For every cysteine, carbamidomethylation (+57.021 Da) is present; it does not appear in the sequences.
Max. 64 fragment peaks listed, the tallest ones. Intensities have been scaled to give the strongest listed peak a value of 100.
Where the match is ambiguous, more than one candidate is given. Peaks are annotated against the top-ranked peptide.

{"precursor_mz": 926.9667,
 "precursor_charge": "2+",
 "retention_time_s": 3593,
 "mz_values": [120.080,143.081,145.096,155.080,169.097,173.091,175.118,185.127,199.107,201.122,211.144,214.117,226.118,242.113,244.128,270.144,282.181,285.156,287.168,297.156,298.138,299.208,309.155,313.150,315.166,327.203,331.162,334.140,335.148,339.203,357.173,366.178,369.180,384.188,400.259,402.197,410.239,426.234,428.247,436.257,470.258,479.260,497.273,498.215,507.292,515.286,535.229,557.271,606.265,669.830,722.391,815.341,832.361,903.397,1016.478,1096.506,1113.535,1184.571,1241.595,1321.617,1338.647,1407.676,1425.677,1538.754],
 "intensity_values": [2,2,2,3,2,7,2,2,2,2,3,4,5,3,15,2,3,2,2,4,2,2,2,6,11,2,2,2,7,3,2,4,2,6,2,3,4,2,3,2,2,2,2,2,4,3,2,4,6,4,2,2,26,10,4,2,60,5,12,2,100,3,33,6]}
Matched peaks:
y1 +R: 175.118
y2 +C: 335.148
y4 +AE: 535.229
y5 +A: 606.265
y7 +PE: 832.361
y8 +A: 903.397
y9 +L: 1016.478
y10 +P: 1113.535
y10++: 557.271
y11 +A: 1184.571
y12 +G: 1241.595
y13 +P: 1338.647
y13++: 669.830
y14 +S: 1425.677
y15 +L: 1538.754
b2 +TA: 173.091
b3 +A: 244.128
b4 +A: 315.166
b5 +L: 428.247
b6 +S: 515.286
y7-NH3: 815.341
y10-NH3: 1096.506
y13-NH3: 1321.617
y14-H2O: 1407.676
b2-H2O: 155.080
b3-H2O: 226.118
b4-H2O: 297.156
b5-H2O: 410.239
b6-H2O: 497.273
a2: 145.096
a4: 287.168
internal AA: 143.081
internal AP: 169.097
internal AL: 185.127
internal LS: 201.122
internal PL: 211.144
internal AAA: 214.117
internal SPG: 242.113
internal APL: 282.181
internal APE: 298.138
internal SPGA: 313.150
internal AAAL: 327.203
internal GAPL: 339.203
internal PGAPL: 436.257
internal PGAPLA: 507.292
Proposed sequence: TAAALSPGAPLAPEAAECR (confidence 0.99)
Modifications: only the fixed ones; Error: +2.1 ppm; Intensity explained: 90%; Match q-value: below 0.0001; From protein: Pre-rRNA processing protein (TGME49_225125, S8GF05); Position in protein: 618-636; Observed mass: 1851.919 Da

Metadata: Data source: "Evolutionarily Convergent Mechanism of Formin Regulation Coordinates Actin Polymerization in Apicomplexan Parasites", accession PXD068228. Sample source (organism): Toxoplasma gondii ME49. Experimental condition: strain: ME49; extract: in-gel tryptic digest. Enzymatic digestion was performed using trypsin. Acquisition instrument: Orbitrap Eclipse.